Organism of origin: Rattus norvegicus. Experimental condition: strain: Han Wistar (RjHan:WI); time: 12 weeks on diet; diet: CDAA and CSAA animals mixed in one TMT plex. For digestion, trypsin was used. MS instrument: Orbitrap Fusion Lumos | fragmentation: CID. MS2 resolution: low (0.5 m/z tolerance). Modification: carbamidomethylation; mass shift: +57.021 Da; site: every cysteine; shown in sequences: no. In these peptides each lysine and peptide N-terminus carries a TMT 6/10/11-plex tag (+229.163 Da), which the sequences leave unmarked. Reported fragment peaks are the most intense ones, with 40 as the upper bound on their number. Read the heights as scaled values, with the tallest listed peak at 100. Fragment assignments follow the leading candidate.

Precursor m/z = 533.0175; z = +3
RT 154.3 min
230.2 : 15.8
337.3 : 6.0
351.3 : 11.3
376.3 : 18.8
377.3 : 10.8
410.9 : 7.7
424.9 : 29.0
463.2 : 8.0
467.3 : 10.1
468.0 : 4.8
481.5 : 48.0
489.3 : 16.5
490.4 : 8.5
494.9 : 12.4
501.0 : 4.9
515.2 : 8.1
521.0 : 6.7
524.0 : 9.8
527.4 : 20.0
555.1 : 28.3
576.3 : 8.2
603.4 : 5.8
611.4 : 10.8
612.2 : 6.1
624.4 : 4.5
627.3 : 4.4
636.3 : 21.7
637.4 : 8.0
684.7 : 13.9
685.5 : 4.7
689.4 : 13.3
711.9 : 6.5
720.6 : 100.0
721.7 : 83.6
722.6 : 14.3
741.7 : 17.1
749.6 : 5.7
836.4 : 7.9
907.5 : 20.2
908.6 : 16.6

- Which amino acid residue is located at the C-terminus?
  Lysine, written K.

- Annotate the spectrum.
  376.3 (y1 +K) | 489.3 (y2 +L) | 636.3 (y3 +F) | 749.6 (y4 +L) | 627.3 (y6^2 +KF) | 351.3 (b2^2 +NK) | 424.9 (b3^2 +F) | 481.5 (b4^2 +L) | 555.1 (b5^2 +F) | 611.4 (b6^2 +L) | 637.4 (y3+i)

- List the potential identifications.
  NKFLFLK [high]

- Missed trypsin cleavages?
  1; cleavage was missed after K2.